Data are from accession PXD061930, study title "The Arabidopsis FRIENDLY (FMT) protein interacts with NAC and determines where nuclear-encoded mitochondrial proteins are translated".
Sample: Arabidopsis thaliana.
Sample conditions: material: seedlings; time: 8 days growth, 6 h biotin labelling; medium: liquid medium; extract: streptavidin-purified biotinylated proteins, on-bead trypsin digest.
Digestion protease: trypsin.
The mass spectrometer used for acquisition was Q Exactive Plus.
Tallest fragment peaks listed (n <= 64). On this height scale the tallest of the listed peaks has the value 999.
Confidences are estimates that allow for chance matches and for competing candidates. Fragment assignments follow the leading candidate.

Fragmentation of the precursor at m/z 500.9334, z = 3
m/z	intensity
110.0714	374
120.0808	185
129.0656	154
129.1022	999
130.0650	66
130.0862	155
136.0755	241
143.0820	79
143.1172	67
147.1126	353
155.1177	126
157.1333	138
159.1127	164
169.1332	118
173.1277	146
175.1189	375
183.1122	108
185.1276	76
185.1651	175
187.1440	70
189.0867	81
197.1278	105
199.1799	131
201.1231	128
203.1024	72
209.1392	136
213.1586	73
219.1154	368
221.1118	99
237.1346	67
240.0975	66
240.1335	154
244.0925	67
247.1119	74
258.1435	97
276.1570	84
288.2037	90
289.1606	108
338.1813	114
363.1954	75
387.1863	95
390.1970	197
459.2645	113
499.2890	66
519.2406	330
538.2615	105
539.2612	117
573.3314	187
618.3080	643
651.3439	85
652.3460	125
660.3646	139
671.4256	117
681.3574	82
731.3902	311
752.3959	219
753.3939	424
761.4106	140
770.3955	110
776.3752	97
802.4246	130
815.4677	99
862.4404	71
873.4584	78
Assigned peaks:
m/z 147.1126: y1
m/z 276.1570: y2
m/z 390.1970: y3
m/z 519.2406: y4
m/z 618.3080: y5
m/z 731.3902: y6
m/z 802.4246: y7
m/z 873.4584: y8
m/z 258.1435: b2
m/z 387.1863: b3
m/z 770.3955: b7
m/z 129.1022: y1-H2O
m/z 130.0862: y1-NH3
m/z 240.1335: b2-H2O
m/z 681.3574: b6-H2O
m/z 752.3959: b7-H2O
m/z 499.2890: internal KELQ
Likeliest peptide: EKELQAAIVENEK
Chance of being right: 99%
Next best: nothing close
Molecular formula: C64H109N17O24; Mass error: -3.2 ppm; Bond coverage: 10 of 12; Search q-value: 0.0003
Probable second peptide in the scan: RKPSASITSPLSTR (3+, m/z 500.95): y1 175.1189, y3 363.1954, y5 573.3314, y6 660.3646, y7 761.4106